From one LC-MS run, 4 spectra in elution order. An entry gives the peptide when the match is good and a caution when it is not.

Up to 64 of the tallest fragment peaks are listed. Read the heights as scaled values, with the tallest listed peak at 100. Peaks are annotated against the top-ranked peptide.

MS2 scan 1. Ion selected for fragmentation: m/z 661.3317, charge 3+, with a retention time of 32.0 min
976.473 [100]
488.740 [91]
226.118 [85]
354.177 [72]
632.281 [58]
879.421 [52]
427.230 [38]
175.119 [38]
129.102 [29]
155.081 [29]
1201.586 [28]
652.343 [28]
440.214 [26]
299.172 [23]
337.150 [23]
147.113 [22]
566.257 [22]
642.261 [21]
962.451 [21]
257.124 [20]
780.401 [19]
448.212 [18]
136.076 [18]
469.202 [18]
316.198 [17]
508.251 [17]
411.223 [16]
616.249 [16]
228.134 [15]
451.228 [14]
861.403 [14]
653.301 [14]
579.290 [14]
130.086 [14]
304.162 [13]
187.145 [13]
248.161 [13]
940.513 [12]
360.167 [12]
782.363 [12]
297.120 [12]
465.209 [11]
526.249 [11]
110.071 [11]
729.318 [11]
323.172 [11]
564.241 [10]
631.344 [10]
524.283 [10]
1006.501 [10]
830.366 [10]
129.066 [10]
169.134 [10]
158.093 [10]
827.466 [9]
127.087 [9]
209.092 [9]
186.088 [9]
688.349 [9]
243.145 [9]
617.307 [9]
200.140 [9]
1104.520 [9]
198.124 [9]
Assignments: 147.11 -> y1, 248.16 -> y2, 411.22 -> y3, 526.25 -> y4, 782.36 -> y6, 879.42 -> y7, 440.21 -> y7^2+, 976.47 -> y8, 488.74 -> y8^2+, 1201.59 -> y11, 299.17 -> b3, 427.23 -> b4, 524.28 -> b5, 652.34 -> b6, 780.40 -> b7, 129.10 -> y1-H2O, 130.09 -> y1-NH3, 861.40 -> y7-H2O, 226.12 -> internal PGA, 323.17 -> internal PPQ, 354.18 -> internal QQP, 451.23 -> internal PQQP, 469.20 -> internal PQQD, 508.25 -> internal PQQPG, 566.26 -> internal PPQQD, 579.29 -> internal PQQPGA, 729.32 -> internal PPQQDY, 136.08 -> imm(Y)
Potential peptides:
- IGQQPQQPGAPPQQDYTK isolated at M+1: fairly high

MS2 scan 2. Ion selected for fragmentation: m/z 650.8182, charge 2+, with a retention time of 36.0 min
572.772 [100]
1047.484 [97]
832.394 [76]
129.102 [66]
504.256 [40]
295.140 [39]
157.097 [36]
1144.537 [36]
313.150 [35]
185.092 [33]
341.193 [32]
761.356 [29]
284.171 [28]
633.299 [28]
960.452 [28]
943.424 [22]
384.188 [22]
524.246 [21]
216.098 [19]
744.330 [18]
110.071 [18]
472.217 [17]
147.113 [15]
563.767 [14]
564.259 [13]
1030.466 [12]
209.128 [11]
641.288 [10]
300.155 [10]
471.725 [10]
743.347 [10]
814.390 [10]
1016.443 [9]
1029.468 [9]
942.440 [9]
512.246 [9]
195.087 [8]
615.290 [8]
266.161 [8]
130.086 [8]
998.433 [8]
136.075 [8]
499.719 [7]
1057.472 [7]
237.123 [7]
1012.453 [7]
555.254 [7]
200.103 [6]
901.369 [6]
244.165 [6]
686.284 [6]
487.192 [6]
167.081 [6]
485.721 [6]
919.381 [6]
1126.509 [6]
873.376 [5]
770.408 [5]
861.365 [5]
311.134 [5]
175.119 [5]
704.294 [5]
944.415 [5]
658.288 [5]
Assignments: 147.11 -> y1, 284.17 -> y2, 341.19 -> y3, 504.26 -> y4, 633.30 -> y5, 761.36 -> y6, 832.39 -> y7, 1047.48 -> y9, 524.25 -> y9^2+, 1144.54 -> y10, 572.77 -> y10^2+, 157.10 -> b1, 130.09 -> y1-NH3, 266.16 -> y2-H2O, 615.29 -> y5-H2O, 743.35 -> y6-H2O, 744.33 -> y6-NH3, 814.39 -> y7-H2O, 471.73 -> y8-H2O^2+, 472.22 -> y8-NH3^2+, 1029.47 -> y9-H2O, 1030.47 -> y9-NH3, 563.77 -> y10-H2O^2+, 564.26 -> y10-NH3^2+, 942.44 -> b8-H2O, 129.10 -> a1, 167.08 -> internal PS-H2O, 185.09 -> internal PS, 195.09 -> internal GH, 200.10 -> internal QA, 216.10 -> internal SQ, 295.14 -> internal PSQ-H2O, 313.15 -> internal PSQ, 384.19 -> internal PSQA, 487.19 -> internal EYGH, 512.25 -> internal PSQAQ, 641.29 -> internal PSQAQE, 110.07 -> imm(H), 136.08 -> imm(Y)
Potential peptides:
- [Carbamyl]-IPSQAQEYGHK: high

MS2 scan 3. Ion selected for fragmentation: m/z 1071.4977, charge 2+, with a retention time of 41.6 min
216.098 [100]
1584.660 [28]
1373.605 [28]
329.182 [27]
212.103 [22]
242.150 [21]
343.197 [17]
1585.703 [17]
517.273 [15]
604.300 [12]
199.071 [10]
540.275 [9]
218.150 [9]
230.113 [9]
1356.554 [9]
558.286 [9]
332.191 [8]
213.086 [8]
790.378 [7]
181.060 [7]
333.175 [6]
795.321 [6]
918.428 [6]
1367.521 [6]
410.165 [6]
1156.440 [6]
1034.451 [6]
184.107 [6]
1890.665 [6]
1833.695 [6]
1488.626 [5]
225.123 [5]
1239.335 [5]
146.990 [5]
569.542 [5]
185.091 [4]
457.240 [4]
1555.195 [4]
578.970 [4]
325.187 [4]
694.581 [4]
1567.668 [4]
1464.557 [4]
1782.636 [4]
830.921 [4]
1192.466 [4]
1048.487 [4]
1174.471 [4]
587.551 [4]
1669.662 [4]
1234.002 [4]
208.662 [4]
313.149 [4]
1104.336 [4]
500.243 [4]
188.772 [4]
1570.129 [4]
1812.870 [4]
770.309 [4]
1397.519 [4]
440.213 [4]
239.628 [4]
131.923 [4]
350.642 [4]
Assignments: 218.15 -> y2, 332.19 -> y3, 517.27 -> y5, 604.30 -> y6, 790.38 -> y7, 1034.45 -> y9, 1373.61 -> y12, 216.10 -> b2, 329.18 -> b3, 457.24 -> b4, 558.29 -> b5, 500.24 -> y5-NH3, 1567.67 -> y14-NH3, 199.07 -> b2-NH3, 440.21 -> b4-NH3, 540.28 -> b5-H2O, 184.11 -> internal PN-CO, 212.10 -> internal PN, 230.11 -> internal QT, 242.15 -> internal QI, 313.15 -> internal TPN, 325.19 -> internal IQT-H2O, 343.20 -> internal IQT, 770.31 -> internal PNQDQ[Deamidated]W
Potential peptides:
- SQIQTPNPNQDQ[Deamidated]WSGQNAK: medium
- SQIQTPNPN[Deamidated]QDQWSGQNAK: very low
- SQIQTPNPNQ[Deamidated]DQWSGQNAK: very low

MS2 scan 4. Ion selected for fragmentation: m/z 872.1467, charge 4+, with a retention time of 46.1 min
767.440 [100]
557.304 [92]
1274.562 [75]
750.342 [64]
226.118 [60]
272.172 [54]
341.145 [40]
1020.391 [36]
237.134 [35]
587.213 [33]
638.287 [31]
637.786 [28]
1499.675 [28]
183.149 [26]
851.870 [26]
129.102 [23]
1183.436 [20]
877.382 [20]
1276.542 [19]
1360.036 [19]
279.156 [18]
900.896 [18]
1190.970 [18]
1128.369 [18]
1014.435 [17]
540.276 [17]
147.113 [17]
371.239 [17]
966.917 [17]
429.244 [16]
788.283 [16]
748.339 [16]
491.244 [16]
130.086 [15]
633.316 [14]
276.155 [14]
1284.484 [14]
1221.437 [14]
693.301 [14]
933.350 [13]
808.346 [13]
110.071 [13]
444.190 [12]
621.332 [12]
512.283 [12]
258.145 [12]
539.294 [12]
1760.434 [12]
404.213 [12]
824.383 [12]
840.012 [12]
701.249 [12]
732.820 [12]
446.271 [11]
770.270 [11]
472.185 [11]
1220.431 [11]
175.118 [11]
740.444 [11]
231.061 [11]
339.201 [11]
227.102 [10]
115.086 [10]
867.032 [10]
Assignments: 147.11 -> y1, 276.16 -> y2, 404.21 -> y4, 491.24 -> y5, 633.32 -> y7, 748.34 -> y8, 877.38 -> y9, 1274.56 -> y12, 637.79 -> y12^2+, 1499.68 -> y14, 750.34 -> y14^2+, 900.90 -> y17^2+, 429.24 -> b5, 557.30 -> b6, 279.16 -> b6^2+, 767.44 -> b8, 129.10 -> y1-H2O, 130.09 -> y1-NH3, 258.15 -> y2-H2O, 693.30 -> y13-NH3^2+, 539.29 -> b6-H2O, 540.28 -> b6-NH3, 226.12 -> internal QP, 227.10 -> internal PE, 339.20 -> internal QPI, 341.15 -> internal PEN, 472.19 -> internal PENM, 587.21 -> internal PENMD, 110.07 -> imm(H), 638.29 -> y12^2+ M+1
Potential peptides:
- KASAAQPIPENMDNSMVSDPQPYHEDAASGAEK: fairly high

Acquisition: Species: Homo sapiens. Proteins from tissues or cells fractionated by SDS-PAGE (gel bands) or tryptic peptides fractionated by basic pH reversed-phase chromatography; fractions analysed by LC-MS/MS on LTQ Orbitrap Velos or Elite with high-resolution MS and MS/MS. Conditions of this sample: clinical group: histologically normal; time: adult; material: prostate; extract: basic reversed-phase peptide fractionation; method: basic reversed-phase fractionation, LTQ Orbitrap Elite; fraction: 21. Enzymatic digestion was performed using trypsin. Dissociation method: HCD.